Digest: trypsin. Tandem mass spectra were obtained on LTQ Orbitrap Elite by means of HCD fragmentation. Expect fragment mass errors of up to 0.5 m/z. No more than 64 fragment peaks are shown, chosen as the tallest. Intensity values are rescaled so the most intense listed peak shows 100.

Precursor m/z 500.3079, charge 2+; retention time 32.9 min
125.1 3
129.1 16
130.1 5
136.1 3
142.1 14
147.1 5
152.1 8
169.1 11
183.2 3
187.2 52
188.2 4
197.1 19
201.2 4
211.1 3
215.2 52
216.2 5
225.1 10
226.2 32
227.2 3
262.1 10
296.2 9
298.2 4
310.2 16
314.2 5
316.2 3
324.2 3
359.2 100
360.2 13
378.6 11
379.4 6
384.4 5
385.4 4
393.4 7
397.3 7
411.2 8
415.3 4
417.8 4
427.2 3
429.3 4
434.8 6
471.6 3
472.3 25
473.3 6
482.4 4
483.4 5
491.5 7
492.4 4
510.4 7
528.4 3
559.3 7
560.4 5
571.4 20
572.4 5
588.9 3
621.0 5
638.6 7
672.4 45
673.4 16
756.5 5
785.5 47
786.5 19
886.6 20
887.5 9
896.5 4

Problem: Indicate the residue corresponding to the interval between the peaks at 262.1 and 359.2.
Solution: With a residue mass of 97.1, proline (P) matches the gap of 97.1.

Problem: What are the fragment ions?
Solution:
- 262.1: y2
- 359.2: y3
- 472.3: y4
- 571.4: y5
- 672.4: y6
- 785.5: y7
- 393.4: y7^2+
- 886.6: y8
- 215.2: b2
- 429.3: b4
- 528.4: b5
- 197.1: b2-H2O
- 310.2: b3-H2O
- 411.2: b4-H2O
- 510.4: b5-H2O
- 187.2: a2
- 360.2: y3 iso1
- 473.3: y4 iso1
- 572.4: y5 iso1
- 673.4: y6 iso1
- 786.5: y7 iso1
- 887.5: y8 iso1

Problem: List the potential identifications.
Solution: {"LTITVLPKD": "very strong"}

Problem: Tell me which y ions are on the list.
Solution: y2, y3, y4, y5, y6, y7 and y8.